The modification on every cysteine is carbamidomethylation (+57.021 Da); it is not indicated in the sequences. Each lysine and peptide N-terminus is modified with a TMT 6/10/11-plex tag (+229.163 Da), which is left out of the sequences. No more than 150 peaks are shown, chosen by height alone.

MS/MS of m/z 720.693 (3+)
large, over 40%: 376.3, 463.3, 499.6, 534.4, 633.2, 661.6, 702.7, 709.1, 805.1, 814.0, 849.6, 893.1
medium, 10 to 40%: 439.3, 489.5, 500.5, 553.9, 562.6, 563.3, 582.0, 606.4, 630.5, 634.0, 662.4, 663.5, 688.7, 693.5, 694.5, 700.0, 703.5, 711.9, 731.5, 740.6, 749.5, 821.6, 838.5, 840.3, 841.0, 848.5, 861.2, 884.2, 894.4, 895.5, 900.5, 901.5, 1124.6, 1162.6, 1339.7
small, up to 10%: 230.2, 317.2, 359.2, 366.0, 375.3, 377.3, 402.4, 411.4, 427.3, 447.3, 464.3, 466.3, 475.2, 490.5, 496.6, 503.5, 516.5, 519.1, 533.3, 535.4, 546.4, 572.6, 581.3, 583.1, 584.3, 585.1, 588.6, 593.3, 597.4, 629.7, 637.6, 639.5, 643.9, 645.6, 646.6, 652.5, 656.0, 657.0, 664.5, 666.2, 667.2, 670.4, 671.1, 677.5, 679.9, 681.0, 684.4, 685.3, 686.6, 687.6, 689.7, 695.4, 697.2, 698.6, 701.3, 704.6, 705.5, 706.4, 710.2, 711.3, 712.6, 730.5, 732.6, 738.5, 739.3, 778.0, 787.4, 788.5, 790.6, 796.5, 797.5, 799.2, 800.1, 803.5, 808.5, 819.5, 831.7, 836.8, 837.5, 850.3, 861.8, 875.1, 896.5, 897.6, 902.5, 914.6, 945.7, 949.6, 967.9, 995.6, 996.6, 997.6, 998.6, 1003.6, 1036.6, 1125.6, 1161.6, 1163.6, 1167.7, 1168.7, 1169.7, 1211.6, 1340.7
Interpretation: SW[+3.9949]VNQM[+15.9949]ESQTGEASK
Confidence: 0.85
PTMs: oxidation to kynurenine on W2 and oxidation on M6; Chemical formula: C84[13C]8H148N22[15N]2O33S; Calculated monoisotopic mass: 2159.0570 Da; Cleavages seen: 11 of 14; Protein match: Ras GTPase-activating-like protein IQGAP1 (Iqgap1, Q9JKF1); Location: 1097-1111; Taxon: Mus musculus; Precursor neutral mass: 2159.057 Da; Order taken from the database: W2-V3, N4-Q5, T10-G11
Annotation: b13²⁺ 849.6, y2 463.3, b14²⁺ 893.1, b12²⁺ 814.0, y3 534.4, y1 376.3, b9-H2O²⁺ 661.6, b12-H2O²⁺ 805.1, b14-H2O²⁺ 884.2, b3 or b8²⁺ 606.4, b11-H2O²⁺ 740.6, y4 663.5, b10-H2O²⁺ or y11-H2O²⁺ 711.9, b7 1124.6, y5-NH3 or b4-NH3 703.5, y6 821.6, b11²⁺ 749.5, b5 848.5, b9 1339.7, b7-H2O²⁺ 553.9, b8 1211.6, b9²⁺ 670.4, y2 iso1 464.3, b6 995.6, y3 iso1 535.4, b9 iso1 1340.7, y10²⁺ 657.0, y12²⁺ 778.0, y6-H2O 803.5, y8 1036.6, y1 iso1 377.3, b1 317.2, b7 iso1 1125.6, y4 iso1 664.5, y7 949.6, b6 iso1 996.6

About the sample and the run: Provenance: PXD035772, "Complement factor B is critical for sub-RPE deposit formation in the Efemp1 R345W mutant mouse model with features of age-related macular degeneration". The sample derives from Mus musculus. Whole eyes minus lens; reduction, alkylation, ethanol-chloroform precipitation, trypsin digestion, TMT11 labelling, pooled, high-pH reversed-phase fractionation into 12 fractions, SPS-MS3 on Orbitrap Fusion Lumos. enzyme=trypsin. Fragmentation was carried out by CID, with Orbitrap Fusion Lumos as the instrument. Fragment masses are of low resolution, good to about 0.5 m/z.